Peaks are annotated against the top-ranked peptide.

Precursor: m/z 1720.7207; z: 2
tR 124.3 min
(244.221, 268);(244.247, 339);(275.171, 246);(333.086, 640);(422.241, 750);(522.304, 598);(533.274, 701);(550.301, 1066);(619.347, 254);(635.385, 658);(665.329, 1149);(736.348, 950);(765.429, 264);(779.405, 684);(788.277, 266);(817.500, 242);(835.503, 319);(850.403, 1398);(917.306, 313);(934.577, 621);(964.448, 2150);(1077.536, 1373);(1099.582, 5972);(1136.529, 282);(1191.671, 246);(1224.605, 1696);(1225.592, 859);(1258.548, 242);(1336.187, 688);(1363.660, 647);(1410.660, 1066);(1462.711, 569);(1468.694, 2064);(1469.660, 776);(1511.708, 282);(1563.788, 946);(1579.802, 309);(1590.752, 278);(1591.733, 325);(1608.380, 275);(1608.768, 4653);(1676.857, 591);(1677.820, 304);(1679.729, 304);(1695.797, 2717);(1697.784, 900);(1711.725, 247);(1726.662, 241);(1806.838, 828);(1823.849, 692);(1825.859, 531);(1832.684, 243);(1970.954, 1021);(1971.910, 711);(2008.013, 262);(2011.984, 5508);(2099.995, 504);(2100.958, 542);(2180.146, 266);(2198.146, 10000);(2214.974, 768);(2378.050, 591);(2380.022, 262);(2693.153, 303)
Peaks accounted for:
y14	1608.77
y15	1695.80
y8	964.45
y10	1224.61
y7	850.40
y9	1077.54
y5	665.33
y4	550.30
y12	1410.66
y17	1970.95
y6	736.35
y16-NH3	1806.84
y19	2214.97
y3	422.24
y4-NH3	533.27
y16	1823.85
internal C[Carbamidomethyl]GD	333.09
y20	2378.05
y18	2100.00
y14-NH3	1591.73
b9-H2O	917.31
y15-H2O	1677.82
y13	1511.71
y14-H2O	1590.75
b8-H2O	788.28
parent-H2O++	1711.73
y2	275.17
b16	1832.68
Possible sequences:
#1 GLC[Carbamidomethyl]GDMN[Deamidated]GEQYDEFQSPTGEFLNNADQFQK | moderate, 65%
#2 GLC[Carbamidomethyl]GDMNGEQ[Deamidated]YDEFQSPTGEFLNNADQFQK | very weak, 25%
#3 GLC[Carbamidomethyl]GDMNGEQYDEFQSPTGEFLNNADQFQK picked at isotope +1 | very weak, 5%
Taxon: Nematostella vectensis | Measured neutral mass: 3439.427 Da

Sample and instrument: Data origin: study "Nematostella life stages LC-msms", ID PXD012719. This one is from Nematostella vectensis. enzyme=trypsin. How were the spectra acquired? On Q Exactive, using HCD.